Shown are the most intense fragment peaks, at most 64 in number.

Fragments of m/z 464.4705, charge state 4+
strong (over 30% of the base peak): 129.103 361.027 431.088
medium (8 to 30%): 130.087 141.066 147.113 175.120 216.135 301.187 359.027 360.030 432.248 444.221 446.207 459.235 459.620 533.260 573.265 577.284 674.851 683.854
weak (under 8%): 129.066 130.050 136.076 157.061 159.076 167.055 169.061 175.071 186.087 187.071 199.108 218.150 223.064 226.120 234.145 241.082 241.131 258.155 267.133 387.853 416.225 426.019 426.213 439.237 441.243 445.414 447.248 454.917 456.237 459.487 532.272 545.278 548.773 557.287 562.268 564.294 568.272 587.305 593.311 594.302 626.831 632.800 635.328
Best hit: TRGEEEGSENHAEKPGK [fairly confident]
Modifications: none
Matched intensity: 37%
Cleavages seen: 7 of 16
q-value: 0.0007
Species: Mus musculus
Neutral mass: 1853.853 Da
Residues whose order the peaks leave open: T1-R2, G3-E4, S8-K14, P15-G16
Matched peaks: 129.10: y1-H2O | 130.09: y1-NH3 | 147.11: y1 | 241.13: b2-NH3 | 258.16: b2 | 301.19: y3 | 416.23: a4 | 426.21: b4-H2O | 444.22: b4 | 548.77: y10 2+ | 573.27: b5 | 577.28: y11 2+ | 632.80: y12-H2O 2+

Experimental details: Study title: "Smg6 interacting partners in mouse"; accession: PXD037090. The sample was obtained from Mus musculus. Conditions of this sample: material: testis lysate; treatment: immunoprecipitation with anti-SMG7. Proteins were cut into peptides with trypsin. Instrument: LTQ Orbitrap Elite; fragmentation: HCD.